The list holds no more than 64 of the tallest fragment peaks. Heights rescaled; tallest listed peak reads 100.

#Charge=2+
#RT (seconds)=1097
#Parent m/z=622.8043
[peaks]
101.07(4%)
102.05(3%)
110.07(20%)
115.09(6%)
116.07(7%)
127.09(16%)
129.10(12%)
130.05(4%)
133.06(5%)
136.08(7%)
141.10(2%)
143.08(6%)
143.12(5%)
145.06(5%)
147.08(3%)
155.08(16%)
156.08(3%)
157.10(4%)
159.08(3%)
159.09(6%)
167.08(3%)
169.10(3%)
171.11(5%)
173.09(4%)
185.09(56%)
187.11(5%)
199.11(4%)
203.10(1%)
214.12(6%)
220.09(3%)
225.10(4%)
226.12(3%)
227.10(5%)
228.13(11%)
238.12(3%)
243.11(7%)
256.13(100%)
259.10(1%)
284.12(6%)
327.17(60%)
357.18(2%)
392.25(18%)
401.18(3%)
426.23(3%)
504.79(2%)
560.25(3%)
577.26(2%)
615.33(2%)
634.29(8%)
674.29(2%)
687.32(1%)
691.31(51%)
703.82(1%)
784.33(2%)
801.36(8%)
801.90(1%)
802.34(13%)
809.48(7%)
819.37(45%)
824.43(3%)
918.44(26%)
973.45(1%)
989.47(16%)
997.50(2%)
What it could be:
- (ac)-AAAAVQGGRSGGSGG (0.99)
Modified residues: acetylation on the N-terminus
Molecular formula: C48H81N19O20
Precursor error: +2.8 ppm
Cleavages seen: 9 of 14
Protein match: Signal peptidase complex subunit 2 (SPCS2, Q15005)
Organism: Homo sapiens
Order not fixed by the main ion series: A1-A2, R9-G12
Identified fragments: 133.06 -> y2 +GG, 220.09 -> y3 +S, 577.26 -> y7, 634.29 -> y8 +G, 691.31 -> y9 +G, 819.37 -> y10 +Q, 918.44 -> y11 +V, 989.47 -> y12 +A, 185.09 -> b2 +(ac)-AA, 256.13 -> b3 +A, 327.17 -> b4 +A, 426.23 -> b5 +V, 259.10 -> y4-18, 560.25 -> y7-17, 801.36 -> y10-18, 802.34 -> y10-17, 401.18 -> y10-18^2, 167.08 -> b2-18, 238.12 -> b3-18, 157.10 -> a2, 228.13 -> a3, 115.09 -> internal-AA-28, 143.08 -> internal-AA, 143.12 -> internal-AV-28, 145.06 -> internal-SG, 171.11 -> internal-AV, 214.12 -> internal-AAA, 243.11 -> internal-QGG, 101.07 -> Q immonium

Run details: The origin of the sample is Homo sapiens. Experimental condition: strain: EBV-transformed B-lymphoblastoid cell line; material: cells; medium: RPMI with 10% fetal calf serum; extract: HLA-DQ bound peptides, anti-DQ affinity purification and acid elution; method: nano-LC C18, Q Exactive data-dependent acquisition, positive mode. The data were collected using HCD fragmentation.